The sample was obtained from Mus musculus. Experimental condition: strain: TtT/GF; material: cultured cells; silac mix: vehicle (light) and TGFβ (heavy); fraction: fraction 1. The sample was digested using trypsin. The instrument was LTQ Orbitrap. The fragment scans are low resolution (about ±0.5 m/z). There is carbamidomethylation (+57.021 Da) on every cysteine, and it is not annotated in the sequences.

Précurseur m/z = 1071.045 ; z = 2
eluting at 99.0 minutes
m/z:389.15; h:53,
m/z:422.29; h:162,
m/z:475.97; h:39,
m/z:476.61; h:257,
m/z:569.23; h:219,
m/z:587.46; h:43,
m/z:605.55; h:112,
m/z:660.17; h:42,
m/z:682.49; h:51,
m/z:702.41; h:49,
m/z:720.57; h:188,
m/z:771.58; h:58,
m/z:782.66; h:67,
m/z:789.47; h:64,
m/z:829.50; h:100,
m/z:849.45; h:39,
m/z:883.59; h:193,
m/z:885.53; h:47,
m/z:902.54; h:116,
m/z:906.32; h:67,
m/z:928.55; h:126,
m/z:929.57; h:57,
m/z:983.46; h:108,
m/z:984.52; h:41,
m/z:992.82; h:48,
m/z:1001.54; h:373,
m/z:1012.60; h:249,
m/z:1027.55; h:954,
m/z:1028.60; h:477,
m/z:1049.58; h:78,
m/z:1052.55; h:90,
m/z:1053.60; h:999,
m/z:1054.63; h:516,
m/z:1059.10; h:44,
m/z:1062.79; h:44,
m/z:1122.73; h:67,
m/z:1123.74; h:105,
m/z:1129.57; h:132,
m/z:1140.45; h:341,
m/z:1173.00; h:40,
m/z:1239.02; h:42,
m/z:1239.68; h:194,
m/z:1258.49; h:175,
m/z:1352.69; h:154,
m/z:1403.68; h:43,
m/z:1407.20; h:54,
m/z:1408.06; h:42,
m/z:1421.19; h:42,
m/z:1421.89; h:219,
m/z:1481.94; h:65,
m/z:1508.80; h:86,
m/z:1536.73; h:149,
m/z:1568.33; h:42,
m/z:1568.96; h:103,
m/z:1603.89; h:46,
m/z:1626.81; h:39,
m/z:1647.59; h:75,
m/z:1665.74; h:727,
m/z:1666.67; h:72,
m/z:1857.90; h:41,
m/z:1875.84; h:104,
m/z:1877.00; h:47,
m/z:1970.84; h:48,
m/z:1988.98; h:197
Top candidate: NVDMLSELVQEYDEPILK[Label:13C(6)]
Conf.: 99%
Elemental formula: C88[13C]6H151N21O33S | Calculated monoisotopic mass: 2140.0705 Da | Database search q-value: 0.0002 | Residues whose order the peaks leave open: N1-L5, P15-I16
Explained peaks: 1665.74 [b14]; 1001.54 [b9]; 1140.45 [y9]; 476.61 [y4]; 1012.60 [y8]; 1421.89 [b12]; 1988.98 [b17]; 1239.68 [y10]; 883.59 [y7]; 720.57 [y6]; 1258.49 [b11]; 1352.69 [y11]; 1536.73 [b13]; 1129.57 [b10]; 902.54 [b8]; 605.55 [y5]; 983.46 [b9-H2O]; 1123.74 [y9-NH3]; 1875.84 [b16]; 1568.96 [y13]; 1508.80 [a13]; 1647.59 [b14-H2O]; 1666.67 [b14 M+1]; 1122.73 [y9-H2O]; 1481.94 [y12]; 789.47 [b7]; 702.41 [y6-H2O]; 1970.84 [b17-H2O]; 1877.00 [b16 M+1]; 885.53 [b8-NH3]; 587.46 [y5-H2O]; 1403.68 [b12-H2O]; 660.17 [b6]; 1857.90 [b16-H2O]